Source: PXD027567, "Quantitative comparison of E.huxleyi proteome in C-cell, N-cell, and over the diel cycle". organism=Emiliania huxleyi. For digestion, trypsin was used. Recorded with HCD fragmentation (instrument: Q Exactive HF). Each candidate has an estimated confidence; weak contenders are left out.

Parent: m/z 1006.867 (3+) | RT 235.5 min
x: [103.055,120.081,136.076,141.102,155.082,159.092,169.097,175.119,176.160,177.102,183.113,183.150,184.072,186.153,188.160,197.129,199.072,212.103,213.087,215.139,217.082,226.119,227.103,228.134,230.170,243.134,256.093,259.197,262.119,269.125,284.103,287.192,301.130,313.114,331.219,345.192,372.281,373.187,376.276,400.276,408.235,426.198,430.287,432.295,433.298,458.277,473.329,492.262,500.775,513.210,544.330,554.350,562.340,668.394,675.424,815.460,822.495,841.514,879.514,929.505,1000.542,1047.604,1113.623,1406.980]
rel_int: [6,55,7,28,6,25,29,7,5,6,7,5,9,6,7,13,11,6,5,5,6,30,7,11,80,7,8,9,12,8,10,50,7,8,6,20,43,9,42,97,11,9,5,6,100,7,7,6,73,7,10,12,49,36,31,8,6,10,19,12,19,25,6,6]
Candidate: (+229.16)-GLPGNFNALGGSELNWDPAGFLEGK(+229.16) [0.99]
Modifications: a TMT 6/10/11-plex tag on the N-terminus and a TMT 6/10/11-plex tag on K25 | Molecular formula: C132[13C]8H210N32[15N]2O40 | Theoretical neutral mass: 3017.5653 Da | Intensity explained: 76%
Ion assignments: 376.276 [y1], 433.298 [y2], 562.340 [y3], 675.424 [y4], 822.495 [y5], 879.514 [y6], 1047.604 [y8], 287.192 [b1], 400.276 [b2], 554.350 [b4], 668.394 [b5], 815.460 [b6], 929.505 [b7], 1000.542 [b8], 1113.623 [b9], 544.330 [y3-H2O], 259.197 [a1], 372.281 [a2], 141.102 [int PA-CO], 155.082 [int PG], 169.097 [int PA], 199.072 [int SE-H2O], 213.087 [int DP], 215.139 [int EL-CO], 217.082 [int SE], 226.119 [int PAG], 228.134 [int LN], 243.134 [int EL], 262.119 [int NF], 269.125 [int PGN], 301.130 [int NW], 373.187 [int PAGF], 513.210 [int NWDP], 120.081 [Imm-F], 159.092 [Imm-W], 230.170 [intact tag]